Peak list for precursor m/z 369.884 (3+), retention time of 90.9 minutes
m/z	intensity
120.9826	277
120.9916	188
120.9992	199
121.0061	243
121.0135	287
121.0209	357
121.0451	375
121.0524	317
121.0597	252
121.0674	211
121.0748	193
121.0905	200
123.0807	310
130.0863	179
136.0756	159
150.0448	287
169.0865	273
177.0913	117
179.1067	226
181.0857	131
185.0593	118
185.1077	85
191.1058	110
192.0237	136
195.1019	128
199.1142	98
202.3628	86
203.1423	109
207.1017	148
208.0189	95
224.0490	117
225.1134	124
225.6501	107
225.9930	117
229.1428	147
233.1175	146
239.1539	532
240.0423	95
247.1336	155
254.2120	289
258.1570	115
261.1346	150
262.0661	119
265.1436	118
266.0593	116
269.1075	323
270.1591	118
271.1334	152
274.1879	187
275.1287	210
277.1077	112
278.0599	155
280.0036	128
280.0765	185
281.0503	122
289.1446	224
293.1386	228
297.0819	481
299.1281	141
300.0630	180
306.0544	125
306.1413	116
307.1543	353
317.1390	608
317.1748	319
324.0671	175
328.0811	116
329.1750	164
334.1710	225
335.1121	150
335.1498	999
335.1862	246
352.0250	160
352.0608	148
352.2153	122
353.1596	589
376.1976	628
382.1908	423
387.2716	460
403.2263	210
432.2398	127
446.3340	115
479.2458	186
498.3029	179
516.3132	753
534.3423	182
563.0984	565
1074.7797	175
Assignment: MHIPLEVRL (90%)
Formula: C50H86N14O12S | Calculated mass: 1106.6270 Da | Intensity explained: 12% | Cleavages seen: 5 of 8 | Source protein: Cap-specific mRNA (nucleoside-2'-O-)-methyltransferase 2 (CMTR2, Q8IYT2) | Protein's organism: Homo sapiens
Peak annotations:
| m/z | ion |
|---|---|
| 269.11 | b2 |
| 382.19 | b3 |
| 387.27 | y3 |
| 479.25 | b4 |
| 498.30 | y4-H2O |
| 516.31 | y4 |

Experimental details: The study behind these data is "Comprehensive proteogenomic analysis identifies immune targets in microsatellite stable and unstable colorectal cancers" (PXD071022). The specimen is from Homo sapiens. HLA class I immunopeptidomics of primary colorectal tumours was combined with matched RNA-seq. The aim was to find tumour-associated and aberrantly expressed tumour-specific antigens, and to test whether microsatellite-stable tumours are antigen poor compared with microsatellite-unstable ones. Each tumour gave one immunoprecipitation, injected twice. Conditions of this sample: material: primary tumor tissue (colon); clinical group: colorectal adenocarcinoma; extract: HLA class I peptides (W6/32 immunoprecipitation). No protease was used to prepare these peptides. Acquired on Orbitrap Ascend.